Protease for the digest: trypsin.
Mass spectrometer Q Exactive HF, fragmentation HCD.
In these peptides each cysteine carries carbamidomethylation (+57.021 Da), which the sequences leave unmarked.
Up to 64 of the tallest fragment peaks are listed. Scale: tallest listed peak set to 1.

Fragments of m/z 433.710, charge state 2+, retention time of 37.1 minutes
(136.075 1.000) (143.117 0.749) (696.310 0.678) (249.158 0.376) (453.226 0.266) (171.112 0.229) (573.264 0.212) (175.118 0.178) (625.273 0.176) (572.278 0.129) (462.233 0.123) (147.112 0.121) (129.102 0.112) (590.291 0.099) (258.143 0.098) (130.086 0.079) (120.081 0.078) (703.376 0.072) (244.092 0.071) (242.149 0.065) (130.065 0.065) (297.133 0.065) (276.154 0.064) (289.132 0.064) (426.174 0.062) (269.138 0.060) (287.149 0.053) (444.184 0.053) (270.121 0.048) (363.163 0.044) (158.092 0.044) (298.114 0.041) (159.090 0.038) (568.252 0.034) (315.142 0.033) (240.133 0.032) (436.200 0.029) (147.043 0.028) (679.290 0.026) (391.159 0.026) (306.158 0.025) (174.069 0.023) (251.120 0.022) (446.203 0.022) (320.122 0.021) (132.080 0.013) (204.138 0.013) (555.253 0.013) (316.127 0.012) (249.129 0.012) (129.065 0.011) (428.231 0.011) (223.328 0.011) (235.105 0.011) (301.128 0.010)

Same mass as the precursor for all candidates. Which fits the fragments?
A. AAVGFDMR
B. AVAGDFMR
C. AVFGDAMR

The answer is AVAGDFMR, option B. Per candidate, the matched b and y ions number 5 for A, 8 for B and 4 for C.

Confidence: very high
Fragment ions: imm(F) 120.081, internal-AG 129.065, a(2) 143.117, y(1)-NH3 158.092, b(2) 171.112, y(1) 175.118, b(3) 242.149, internal-AGD 244.092, y(2)-NH3 289.132, y(2) 306.158, internal-GDF 320.122, internal-AGDF 391.159, y(3)-NH3 436.200, y(3) 453.226, y(4) 568.252, y(5) 625.273, y(6) 696.310